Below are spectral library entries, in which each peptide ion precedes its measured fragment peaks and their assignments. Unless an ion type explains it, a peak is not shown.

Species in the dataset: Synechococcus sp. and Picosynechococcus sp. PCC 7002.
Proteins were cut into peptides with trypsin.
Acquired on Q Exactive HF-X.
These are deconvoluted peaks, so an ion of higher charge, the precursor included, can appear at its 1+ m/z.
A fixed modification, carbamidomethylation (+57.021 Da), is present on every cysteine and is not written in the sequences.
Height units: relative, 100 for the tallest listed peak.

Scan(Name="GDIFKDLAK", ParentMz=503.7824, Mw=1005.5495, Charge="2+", peaks=[(200.138, 7, "y2-H2O"), (201.124, 28, "y2-NH3"), (218.150, 29, "y2"), (229.121, 9, "int. DI"), (258.142, 11, "a3"), (276.171, 25, "int. FK"), (286.140, 38, "b3"), (331.236, 36, "y3"), (361.217, 8, "y6^2"), (391.197, 12, "int. FKD"), (428.250, 16, "y4-H2O"), (446.260, 32, "y4"), (574.354, 45, "y5"), (676.329, 18, "b6"), (721.422, 100, "y6"), (789.418, 9, "b7"), (834.522, 9, "y7")])
Match confidence: firm